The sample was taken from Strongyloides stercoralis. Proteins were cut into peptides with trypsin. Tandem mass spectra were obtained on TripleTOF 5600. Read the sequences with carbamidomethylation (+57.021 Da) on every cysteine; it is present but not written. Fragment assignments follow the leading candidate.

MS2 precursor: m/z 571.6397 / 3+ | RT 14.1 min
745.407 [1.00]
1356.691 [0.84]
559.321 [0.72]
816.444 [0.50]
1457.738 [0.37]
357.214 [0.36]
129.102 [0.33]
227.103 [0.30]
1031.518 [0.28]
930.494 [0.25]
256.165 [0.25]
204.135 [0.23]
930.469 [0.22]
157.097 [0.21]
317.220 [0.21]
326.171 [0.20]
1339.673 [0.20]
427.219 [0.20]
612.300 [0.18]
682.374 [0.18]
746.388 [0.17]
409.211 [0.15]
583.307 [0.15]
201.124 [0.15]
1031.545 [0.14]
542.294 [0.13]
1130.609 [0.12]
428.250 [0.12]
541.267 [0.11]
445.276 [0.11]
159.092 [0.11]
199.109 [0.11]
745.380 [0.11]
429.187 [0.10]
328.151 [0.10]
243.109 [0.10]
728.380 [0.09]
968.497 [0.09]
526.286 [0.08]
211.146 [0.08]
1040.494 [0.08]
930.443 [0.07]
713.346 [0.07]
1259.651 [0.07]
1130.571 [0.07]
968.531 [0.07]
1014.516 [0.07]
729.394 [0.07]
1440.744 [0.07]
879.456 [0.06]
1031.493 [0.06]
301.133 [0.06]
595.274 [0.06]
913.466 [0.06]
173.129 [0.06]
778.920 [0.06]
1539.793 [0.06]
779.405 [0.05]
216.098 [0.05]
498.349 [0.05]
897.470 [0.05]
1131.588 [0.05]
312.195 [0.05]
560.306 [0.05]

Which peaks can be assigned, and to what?
745.407 -> y6; 1356.691 -> y12; 559.321 -> y5; 816.444 -> y7; 1457.738 -> y13; 357.214 -> b4; 129.102 -> a2; 227.103 -> PE internal; 1031.518 -> y9; 256.165 -> b3; 204.135 -> y2; 930.469 -> y8; 157.097 -> b2; 317.220 -> y3; 326.171 -> PEV internal; 1339.673 -> y12-NH3; 427.219 -> VTPE internal; 612.300 -> PEVTNA internal; 682.374 -> b7; 583.307 -> b6; 201.124 -> VT internal; 542.294 -> y5-NH3; 1130.609 -> y10; 428.250 -> y4-NH3; 445.276 -> y4; 159.092 -> immonium W; 199.109 -> TP internal; 429.187 -> WNQ internal; 328.151 -> TPE internal; 243.109 -> NQ internal; 728.380 -> y6-NH3; 968.497 -> b10; 1259.651 -> y11; 1014.516 -> y9-NH3; 879.456 -> b9-H2O; 913.466 -> y8-NH3; 173.129 -> VT-CO internal; 778.920 -> y14++; 1539.793 -> y14-NH3; 216.098 -> TN internal; 897.470 -> b9

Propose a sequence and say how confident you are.
#1 GVVTPEVTNAWNQIGK, probability 99%

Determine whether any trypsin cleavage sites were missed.
There are none.